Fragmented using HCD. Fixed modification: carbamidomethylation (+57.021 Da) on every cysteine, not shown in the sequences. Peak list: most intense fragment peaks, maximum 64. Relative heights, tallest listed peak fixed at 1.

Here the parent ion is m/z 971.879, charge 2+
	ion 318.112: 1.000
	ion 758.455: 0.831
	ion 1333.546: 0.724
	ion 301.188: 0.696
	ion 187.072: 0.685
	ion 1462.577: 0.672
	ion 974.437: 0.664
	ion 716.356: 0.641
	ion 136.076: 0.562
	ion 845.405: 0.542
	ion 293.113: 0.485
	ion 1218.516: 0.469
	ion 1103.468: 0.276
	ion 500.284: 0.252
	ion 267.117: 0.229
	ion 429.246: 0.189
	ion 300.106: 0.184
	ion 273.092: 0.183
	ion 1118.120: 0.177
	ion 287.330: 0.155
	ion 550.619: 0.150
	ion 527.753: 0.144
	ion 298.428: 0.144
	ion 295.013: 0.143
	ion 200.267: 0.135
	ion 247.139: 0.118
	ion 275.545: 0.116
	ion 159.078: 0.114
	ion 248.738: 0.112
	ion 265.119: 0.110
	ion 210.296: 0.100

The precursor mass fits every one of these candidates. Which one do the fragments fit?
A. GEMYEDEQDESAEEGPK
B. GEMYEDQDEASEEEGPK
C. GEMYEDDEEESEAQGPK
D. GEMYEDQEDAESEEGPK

Candidate C, GEMYEDDEEESEAQGPK. The counts of b and y ions that match are 6 for A, 6 for B, 12 for C and 6 for D.

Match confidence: 0.99
Assigned peaks: 136.076 [immonium Y], 159.078 [a2], 187.072 [b2], 265.119 [YE-CO internal], 293.113 [YE internal], 300.106 [b3-H2O], 301.188 [y3], 318.112 [b3], 429.246 [y4], 500.284 [y5], 716.356 [y7], 845.405 [y8], 974.437 [y9], 1103.468 [y10], 1218.516 [y11], 1333.546 [y12], 1462.577 [y13]